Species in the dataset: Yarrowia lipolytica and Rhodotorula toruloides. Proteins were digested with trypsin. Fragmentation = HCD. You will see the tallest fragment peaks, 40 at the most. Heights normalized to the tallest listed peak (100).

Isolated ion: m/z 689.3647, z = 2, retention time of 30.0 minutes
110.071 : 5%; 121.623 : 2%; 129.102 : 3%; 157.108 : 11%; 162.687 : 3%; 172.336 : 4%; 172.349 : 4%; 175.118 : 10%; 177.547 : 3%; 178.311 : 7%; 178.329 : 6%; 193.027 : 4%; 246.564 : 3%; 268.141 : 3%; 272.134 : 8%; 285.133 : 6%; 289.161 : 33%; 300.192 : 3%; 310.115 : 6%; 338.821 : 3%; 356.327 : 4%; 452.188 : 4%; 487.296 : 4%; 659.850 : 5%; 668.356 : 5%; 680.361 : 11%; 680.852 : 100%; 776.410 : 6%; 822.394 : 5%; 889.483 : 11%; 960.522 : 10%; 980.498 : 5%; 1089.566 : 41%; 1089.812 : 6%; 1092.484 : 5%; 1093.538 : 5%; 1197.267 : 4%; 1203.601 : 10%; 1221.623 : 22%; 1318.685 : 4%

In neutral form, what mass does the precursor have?
First m/z − 1.00728, then × 2: 1376.715 Da.

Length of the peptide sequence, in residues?
Length: 11 residues.

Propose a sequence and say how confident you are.
RQIQSYIAENR
Estimated probability: 99%

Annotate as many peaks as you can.
m/z 680.852: precursor-NH3^2
m/z 1089.566: b9
m/z 289.161: y2
m/z 1221.623: y10
m/z 157.108: y1-H2O
m/z 889.483: b7
m/z 680.361: precursor-H2O^2
m/z 175.118: y1
m/z 960.522: b8
m/z 1203.601: b10
m/z 272.134: y2-NH3
m/z 776.410: b6
m/z 268.141: b2-NH3